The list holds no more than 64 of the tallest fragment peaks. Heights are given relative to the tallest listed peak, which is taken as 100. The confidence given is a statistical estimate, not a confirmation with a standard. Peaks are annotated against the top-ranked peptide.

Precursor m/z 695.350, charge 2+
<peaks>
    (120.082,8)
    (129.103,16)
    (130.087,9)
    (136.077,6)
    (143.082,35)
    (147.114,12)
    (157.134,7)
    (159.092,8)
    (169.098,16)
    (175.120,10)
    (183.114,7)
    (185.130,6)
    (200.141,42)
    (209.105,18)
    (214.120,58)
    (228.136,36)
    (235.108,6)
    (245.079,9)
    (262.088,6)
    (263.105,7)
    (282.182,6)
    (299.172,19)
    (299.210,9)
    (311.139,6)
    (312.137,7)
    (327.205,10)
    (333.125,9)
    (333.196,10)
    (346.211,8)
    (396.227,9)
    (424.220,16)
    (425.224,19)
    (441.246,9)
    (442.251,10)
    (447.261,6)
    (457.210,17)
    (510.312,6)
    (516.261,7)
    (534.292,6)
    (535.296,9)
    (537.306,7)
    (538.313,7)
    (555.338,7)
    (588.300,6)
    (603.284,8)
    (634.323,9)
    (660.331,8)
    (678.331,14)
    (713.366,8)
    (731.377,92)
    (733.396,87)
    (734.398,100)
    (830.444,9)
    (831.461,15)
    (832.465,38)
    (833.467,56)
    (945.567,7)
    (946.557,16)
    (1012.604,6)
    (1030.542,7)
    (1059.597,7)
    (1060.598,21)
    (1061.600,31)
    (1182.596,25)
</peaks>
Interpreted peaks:
- 120.082: immonium F
- 129.103: y1-H2O
- 130.087: y1-NH3
- 147.114: y1
- 200.141: a2
- 228.136: b2
- 299.172: b3
- 333.125: int ANM[Oxidation]
- 457.210: int PPFD
- 634.323: y5
- 713.366: y6-H2O
- 731.377: y6
- 830.444: y7
Suggested sequence: NIANM[Oxidation]VPPFDQK (99%)
Chemical formula: C61H96N16O19S | Theoretical neutral mass: 1388.6758 Da | Share of listed intensity explained: 26% | Cleavages seen: 6 of 11 | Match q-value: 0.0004

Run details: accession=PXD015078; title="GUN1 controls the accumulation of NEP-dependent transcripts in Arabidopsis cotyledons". Organism of origin: Arabidopsis thaliana. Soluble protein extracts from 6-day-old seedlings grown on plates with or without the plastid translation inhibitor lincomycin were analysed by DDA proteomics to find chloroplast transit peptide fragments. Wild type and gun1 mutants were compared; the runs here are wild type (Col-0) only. Sample conditions: strain: Col-0; genotype: wild type; material: seedlings (cotyledons); treatment: lincomycin; time: 6 days after sowing; extract: soluble protein fraction. The digestion used trypsin. Run on Q Exactive.